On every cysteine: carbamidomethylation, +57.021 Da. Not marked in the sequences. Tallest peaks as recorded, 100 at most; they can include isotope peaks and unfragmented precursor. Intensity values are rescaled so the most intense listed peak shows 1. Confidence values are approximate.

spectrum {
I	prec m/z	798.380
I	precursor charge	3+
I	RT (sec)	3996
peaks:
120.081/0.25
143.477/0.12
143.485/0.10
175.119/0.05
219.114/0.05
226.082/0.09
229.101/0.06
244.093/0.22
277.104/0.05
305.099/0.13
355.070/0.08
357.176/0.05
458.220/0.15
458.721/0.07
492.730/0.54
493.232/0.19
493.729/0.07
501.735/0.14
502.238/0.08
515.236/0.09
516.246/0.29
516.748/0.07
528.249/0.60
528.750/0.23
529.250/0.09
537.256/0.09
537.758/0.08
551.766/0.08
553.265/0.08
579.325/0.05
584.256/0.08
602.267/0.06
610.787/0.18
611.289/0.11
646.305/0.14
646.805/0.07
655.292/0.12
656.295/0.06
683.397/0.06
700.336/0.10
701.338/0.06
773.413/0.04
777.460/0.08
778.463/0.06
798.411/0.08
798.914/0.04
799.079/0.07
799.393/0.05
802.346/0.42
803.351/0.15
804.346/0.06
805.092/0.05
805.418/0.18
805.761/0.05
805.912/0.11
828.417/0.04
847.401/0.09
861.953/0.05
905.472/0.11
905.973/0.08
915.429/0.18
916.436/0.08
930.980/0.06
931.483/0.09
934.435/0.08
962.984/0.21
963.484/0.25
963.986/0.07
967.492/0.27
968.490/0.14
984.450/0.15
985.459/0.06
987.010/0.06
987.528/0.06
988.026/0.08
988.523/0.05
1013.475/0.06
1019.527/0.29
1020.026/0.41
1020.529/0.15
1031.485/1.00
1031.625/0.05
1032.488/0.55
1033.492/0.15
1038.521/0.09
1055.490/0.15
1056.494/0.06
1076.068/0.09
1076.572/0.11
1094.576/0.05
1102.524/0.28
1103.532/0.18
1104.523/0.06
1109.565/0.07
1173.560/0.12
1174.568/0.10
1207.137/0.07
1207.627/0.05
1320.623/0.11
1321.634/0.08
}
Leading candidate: [Acetyl]-MMPLSAEISAFAAPSFFSAM[Oxidation]TK [moderate]
Labelled peaks:
120.081 immonium F
277.104 a(2)
305.099 b(2)
515.236 b(4)
516.246 y(9)++
516.748 y(9)++ 13C
551.766 y(10)++
553.265 y(5)
584.256 b(5)-H2O
602.267 b(5)
655.292 b(6)-H2O
656.295 b(6)-H2O 13C
700.336 y(6)
701.338 y(6) 13C
802.346 b(7)
803.351 b(7) 13C
847.401 y(7)
915.429 b(8)
916.436 b(8) 13C
934.435 y(8)
967.492 y(9)-CH4SO
968.490 y(9)-CH4SO 13C
984.450 b(9)-H2O
985.459 b(9)-H2O 13C
1013.475 y(9)-H2O
1031.485 y(9)
1032.488 y(9) 13C
1033.492 y(9) 13C2
1038.521 y(10)-CH4SO
1055.490 b(10)-H2O
1056.494 b(10)-H2O 13C
1102.524 y(10)
1103.532 y(10) 13C
1109.565 y(11)-CH4SO
1173.560 y(11)
1174.568 y(11) 13C
1320.623 y(12)
1321.634 y(12) 13C

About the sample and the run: Sample source (organism): Caenorhabditis elegans. The digesting enzyme was trypsin. The data come from Orbitrap Ascend.